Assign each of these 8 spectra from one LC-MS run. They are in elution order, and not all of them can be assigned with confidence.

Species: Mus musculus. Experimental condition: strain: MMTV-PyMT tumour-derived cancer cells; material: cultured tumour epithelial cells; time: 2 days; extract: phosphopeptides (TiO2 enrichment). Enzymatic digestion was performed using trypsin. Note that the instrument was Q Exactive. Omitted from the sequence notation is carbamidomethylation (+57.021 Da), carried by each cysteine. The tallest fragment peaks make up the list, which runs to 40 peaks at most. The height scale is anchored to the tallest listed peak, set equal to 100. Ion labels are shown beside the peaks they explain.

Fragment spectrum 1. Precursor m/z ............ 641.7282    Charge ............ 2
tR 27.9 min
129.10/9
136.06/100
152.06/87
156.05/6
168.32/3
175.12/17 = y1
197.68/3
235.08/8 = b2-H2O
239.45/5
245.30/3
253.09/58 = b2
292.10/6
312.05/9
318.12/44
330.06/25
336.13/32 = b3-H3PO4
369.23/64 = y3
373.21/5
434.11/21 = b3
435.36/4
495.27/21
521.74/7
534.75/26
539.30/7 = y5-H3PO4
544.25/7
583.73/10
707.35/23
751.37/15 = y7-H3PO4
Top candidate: HDT(+79.97)PDTS(+79.97)PPR
Confidence: 0.90
Alternatives: HDT(+79.97)PDT(+79.97)SPPR, probability 0.05
These differ only in where the modification sits.
PTMs: phosphorylation on T3 and phosphorylation on S7; Residues whose order the peaks leave open: H1-D2, P4-S7

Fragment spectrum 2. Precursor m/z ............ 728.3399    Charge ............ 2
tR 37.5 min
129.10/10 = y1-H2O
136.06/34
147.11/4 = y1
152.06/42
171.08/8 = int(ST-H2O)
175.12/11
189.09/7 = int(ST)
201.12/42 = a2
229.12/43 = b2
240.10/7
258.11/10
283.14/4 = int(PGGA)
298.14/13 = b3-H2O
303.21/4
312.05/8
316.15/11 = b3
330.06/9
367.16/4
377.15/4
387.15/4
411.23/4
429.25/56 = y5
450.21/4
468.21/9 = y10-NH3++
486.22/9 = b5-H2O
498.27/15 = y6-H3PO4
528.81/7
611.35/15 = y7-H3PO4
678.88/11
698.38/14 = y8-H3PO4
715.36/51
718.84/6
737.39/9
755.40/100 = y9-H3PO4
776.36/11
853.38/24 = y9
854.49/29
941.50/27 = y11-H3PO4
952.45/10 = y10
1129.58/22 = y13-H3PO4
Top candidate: VESTSVGSIS(+79.97)PGGAK
Confidence: 0.99
PTMs: phosphorylation on S10; Residues whose order the peaks leave open: V1-E2, T4-S5, G7-S10, P11-A14

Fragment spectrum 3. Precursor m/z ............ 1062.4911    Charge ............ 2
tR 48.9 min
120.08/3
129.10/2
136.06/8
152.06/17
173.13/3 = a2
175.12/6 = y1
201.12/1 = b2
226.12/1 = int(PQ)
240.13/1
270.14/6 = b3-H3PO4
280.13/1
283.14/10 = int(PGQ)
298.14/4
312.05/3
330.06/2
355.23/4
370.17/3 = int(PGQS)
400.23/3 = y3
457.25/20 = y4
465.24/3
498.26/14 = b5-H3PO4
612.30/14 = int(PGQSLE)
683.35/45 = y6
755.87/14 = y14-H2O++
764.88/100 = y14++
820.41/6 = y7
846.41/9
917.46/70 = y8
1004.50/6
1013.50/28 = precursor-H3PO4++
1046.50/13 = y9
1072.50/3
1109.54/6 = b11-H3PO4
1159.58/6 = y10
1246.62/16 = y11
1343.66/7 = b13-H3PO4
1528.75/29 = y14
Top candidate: SLS(+79.97)LDPGQSLEPHPEGPQR
Confidence: 0.90
Alternatives: S(+79.97)LSLDPGQSLEPHPEGPQR, probability 0.05
These differ only in where the modification sits.
PTMs: phosphorylation on S3; Residues whose order the peaks leave open: S1-L2, S3-D5, P6-Q8, P14-E15, P17-Q18

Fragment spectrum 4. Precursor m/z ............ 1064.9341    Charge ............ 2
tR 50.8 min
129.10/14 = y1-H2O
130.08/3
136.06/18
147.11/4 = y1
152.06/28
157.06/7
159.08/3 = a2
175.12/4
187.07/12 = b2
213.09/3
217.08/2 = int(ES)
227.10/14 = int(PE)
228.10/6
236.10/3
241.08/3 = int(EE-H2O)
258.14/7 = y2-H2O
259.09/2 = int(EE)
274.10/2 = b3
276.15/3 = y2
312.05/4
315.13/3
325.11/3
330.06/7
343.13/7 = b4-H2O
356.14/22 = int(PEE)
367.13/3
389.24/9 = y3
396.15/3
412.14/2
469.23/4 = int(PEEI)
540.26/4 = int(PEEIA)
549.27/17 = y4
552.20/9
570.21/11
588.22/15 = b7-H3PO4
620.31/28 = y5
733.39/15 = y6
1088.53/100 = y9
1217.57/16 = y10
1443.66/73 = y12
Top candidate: GESSASS(+79.97)PEEPEEIACLEK
Confidence: 0.55
Alternatives: GESS(+79.97)ASSPEEPEEIACLEK, probability 0.20; GESSAS(+79.97)SPEEPEEIACLEK, probability 0.20
These differ only in where the modification sits.

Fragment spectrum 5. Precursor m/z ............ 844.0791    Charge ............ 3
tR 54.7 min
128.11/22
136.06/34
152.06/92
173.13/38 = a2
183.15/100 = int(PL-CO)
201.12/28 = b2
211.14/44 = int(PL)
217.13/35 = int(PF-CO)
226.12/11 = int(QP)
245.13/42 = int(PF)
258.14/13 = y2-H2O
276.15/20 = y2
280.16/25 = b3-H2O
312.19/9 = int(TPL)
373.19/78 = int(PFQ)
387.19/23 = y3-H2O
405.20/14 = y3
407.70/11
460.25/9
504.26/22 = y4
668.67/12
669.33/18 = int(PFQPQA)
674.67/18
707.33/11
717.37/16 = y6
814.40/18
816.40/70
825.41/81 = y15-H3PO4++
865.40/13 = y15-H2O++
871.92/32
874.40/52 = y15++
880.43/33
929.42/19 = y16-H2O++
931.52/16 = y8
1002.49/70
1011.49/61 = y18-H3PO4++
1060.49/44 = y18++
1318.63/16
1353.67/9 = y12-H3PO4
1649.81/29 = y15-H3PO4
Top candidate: VTPLPFQPQASS(+79.97)HETLNVVEEK
Confidence: 0.45
Alternatives: VTPLPFQPQAS(+79.97)SHETLNVVEEK, probability 0.35; VTPLPFQPQASSHET(+79.97)LNVVEEK, probability 0.10
These differ only in where the modification sits.

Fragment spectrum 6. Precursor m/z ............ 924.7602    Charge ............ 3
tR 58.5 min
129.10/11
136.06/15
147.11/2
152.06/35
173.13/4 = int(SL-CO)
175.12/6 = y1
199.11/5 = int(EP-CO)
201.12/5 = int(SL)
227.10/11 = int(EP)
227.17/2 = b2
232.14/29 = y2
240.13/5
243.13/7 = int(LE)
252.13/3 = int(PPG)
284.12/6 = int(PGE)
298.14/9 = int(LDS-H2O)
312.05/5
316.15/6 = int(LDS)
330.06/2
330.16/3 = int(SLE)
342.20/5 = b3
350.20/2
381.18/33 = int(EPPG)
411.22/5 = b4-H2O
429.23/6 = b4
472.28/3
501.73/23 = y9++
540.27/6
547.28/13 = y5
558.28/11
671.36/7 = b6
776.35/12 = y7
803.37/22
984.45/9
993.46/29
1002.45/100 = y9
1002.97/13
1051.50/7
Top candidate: LLDSLEPPGEPGPSTS(+79.97)IPENDTVDGR
Confidence: 0.35
Alternatives: LLDSLEPPGEPGPS(+79.97)TSIPENDTVDGR, probability 0.30; LLDSLEPPGEPGPST(+79.97)SIPENDTVDGR, probability 0.20
These differ only in where the modification sits.

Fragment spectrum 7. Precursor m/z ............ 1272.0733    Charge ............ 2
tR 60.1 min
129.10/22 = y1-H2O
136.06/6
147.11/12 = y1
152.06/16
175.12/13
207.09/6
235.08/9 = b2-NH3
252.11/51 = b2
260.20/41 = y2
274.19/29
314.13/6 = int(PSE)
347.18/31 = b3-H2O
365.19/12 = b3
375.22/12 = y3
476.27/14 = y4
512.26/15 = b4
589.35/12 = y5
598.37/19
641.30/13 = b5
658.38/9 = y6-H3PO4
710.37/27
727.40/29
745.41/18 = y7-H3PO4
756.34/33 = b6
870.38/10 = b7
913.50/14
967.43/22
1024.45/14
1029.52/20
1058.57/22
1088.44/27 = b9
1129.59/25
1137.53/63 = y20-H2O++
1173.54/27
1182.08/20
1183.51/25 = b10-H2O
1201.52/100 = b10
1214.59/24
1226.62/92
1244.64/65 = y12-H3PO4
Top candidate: HNLFEDNM(+15.99)ALPSESVSS(+79.97)LTDLK
Confidence: 0.70
Alternatives: HNLFEDNM(+15.99)ALPSESVS(+79.97)SLTDLK, probability 0.20
These differ only in where the modification sits.

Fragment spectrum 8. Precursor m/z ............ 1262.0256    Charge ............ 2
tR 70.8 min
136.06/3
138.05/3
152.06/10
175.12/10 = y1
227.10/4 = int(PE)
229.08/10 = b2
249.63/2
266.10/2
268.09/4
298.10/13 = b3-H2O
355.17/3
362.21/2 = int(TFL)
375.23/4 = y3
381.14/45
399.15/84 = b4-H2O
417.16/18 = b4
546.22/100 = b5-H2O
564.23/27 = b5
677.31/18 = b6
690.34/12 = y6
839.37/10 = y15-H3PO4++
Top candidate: (+42.01)-ADSTFLAPELSDTES(+79.97)M(+15.99)GEETVR
Confidence: 0.45
Alternatives: (+42.01)-ADSTFLAPELS(+79.97)DTESM(+15.99)GEETVR, probability 0.25; (+42.01)-ADSTFLAPELSDT(+79.97)ESM(+15.99)GEETVR, probability 0.20
These differ only in where the modification sits.